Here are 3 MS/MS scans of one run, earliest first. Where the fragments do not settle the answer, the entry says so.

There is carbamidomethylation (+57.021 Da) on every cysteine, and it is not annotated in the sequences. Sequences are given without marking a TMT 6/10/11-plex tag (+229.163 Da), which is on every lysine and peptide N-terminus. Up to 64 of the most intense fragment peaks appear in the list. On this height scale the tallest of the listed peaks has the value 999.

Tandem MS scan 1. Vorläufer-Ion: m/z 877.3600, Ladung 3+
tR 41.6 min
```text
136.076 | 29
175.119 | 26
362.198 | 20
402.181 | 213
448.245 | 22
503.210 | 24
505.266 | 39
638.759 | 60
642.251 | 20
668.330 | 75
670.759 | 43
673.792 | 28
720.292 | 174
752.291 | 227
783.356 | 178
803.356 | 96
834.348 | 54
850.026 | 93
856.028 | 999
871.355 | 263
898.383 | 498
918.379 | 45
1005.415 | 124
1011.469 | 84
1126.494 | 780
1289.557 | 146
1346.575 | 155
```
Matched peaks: b8 1126.494; b6 898.383; precursor-NH3+++ 871.355; y12++ 752.291; y6++ 402.181; b5 783.356; y12-CH4SO++ 720.292; b10 1346.575; b9 1289.557; y8 1005.415; y6 803.356; b7 1011.469; b4 668.330; y11-CH4SO++ 638.759; y7 918.379; y11++ 670.759; b3 505.266; Imm-Y 136.076; y1 175.119; y8++ 503.210; b2 448.245; y10++ 642.251
Proposed sequence: SMGYDDLDYGMM[+15.9949]SDY[+79.9663]GTARR picked at isotope +1
Estimated probability: 50%
Lower-ranked matches: SMGYDDLDYGM[+15.9949]MSDY[+79.9663]GTARR picked at isotope +1 (prob. 45%)
These differ only in where the modification sits.
Observed mass: 2629.058 Da (M+1 peak)

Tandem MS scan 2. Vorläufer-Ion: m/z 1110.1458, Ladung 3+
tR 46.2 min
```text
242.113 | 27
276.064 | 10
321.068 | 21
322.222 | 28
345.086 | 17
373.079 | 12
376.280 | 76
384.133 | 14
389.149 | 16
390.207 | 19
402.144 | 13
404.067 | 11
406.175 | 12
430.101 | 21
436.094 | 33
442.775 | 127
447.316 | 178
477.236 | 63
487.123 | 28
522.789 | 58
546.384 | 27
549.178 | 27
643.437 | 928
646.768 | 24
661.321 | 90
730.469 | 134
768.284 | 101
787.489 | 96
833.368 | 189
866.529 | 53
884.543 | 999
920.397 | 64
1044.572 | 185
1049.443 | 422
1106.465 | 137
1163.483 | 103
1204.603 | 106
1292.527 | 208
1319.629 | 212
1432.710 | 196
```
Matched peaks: y7 884.543; y4 643.437; b8 1049.443; y10 1319.629; b11 1292.527; y11 1432.710; b6 833.368; y8 1044.572; y2 447.316; b9 1106.465; y5 730.469; y7++ 442.775; y9 1204.603; b10 1163.483; y6 787.489; b4 661.321; y1 376.280; b7 920.397; b2 477.236; y8++ 522.789; y7-H2O 866.529; int DCC 436.094; int GGEY[+79.9663] 487.123; y4++ 322.222; int LDCC 549.178; y3 546.384; int PSG 242.113; int GEY[+79.9663] 430.101; int CC 321.068; b1 390.207; int EY[+79.9663]-CO 345.086; int LDC 389.149; int CPGS 402.144; int EY[+79.9663] 373.079; int Y[+79.9663]C 404.067; int DC 276.064
Proposed sequence: CSPSGDSEGGEY[+79.9663]CSILDCCPGSPVAK picked at isotope +1
Estimated probability: 95%
Lower-ranked matches: -
Mods: phosphorylation on Y12 | Bonds covered: 20 of 25 | Observed mass: 3327.416 Da (M+1 peak)

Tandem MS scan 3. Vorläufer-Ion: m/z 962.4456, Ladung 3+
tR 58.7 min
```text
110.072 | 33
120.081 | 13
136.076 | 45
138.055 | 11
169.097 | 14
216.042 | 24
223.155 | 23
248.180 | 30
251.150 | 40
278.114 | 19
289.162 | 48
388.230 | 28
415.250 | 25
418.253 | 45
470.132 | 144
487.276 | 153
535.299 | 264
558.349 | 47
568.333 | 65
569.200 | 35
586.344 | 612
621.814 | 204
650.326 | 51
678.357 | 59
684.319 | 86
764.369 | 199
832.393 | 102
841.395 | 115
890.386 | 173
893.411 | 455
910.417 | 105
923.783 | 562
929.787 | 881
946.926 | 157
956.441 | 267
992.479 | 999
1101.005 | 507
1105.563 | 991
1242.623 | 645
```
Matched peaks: y9 992.479; y10 1105.563; y11 1242.623; b4-H3PO4 586.344; y18++ 1101.005; y8 893.411; precursor-NH3+++ 956.441; y5 535.299; y11++ 621.814; y7 764.369; b12++ 890.386; b13++ 946.926; b3-H3PO4 487.276; int PEY[+79.9663] 470.132; b12-H3PO4++ 841.395; b6 910.417; b4 684.319; y12++ 678.357; y6 650.326; y3 289.162; Imm-Y 136.076; b2 418.253; int LH 251.150; int VPEY[+79.9663] 569.200; Imm-H 110.072; y4 388.230; Imm-Y(ph) 216.042; int LH-CO 223.155; int YN 278.114; Imm-F 120.081
Proposed sequence: TSS[+79.9663]VPEY[+79.9663]VYNLHLVENDFVGGR picked at isotope +1
Estimated probability: 45%
Lower-ranked matches: T[+79.9663]SSVPEY[+79.9663]VYNLHLVENDFVGGR picked at isotope +1 (prob. 20%); TSS[+79.9663]VPEYVY[+79.9663]NLHLVENDFVGGR picked at isotope +1 (prob. 15%); TS[+79.9663]SVPEY[+79.9663]VYNLHLVENDFVGGR picked at isotope +1 (prob. 10%)
These differ only in where the modification sits.
Observed mass: 2884.315 Da (M+1 peak)

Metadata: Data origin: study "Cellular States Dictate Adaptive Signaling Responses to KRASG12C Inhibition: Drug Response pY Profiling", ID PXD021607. Source organism: Homo sapiens. Cells lysed in denaturing buffer, reduced/alkylated, trypsin digested, desalted; anti-phosphotyrosine (pY-1000) immunoprecipitation, TMT labelling, IMAC enrichment; nanoLC-MS/MS on Q Exactive HF-X with TMT quantification. Experimental condition: material: KRAS G12C lung cancer cell lines; genotype: KRAS G12C; extract: phosphotyrosine peptide enrichment (anti-pY-1000 and IMAC). The enzyme used for digestion was trypsin.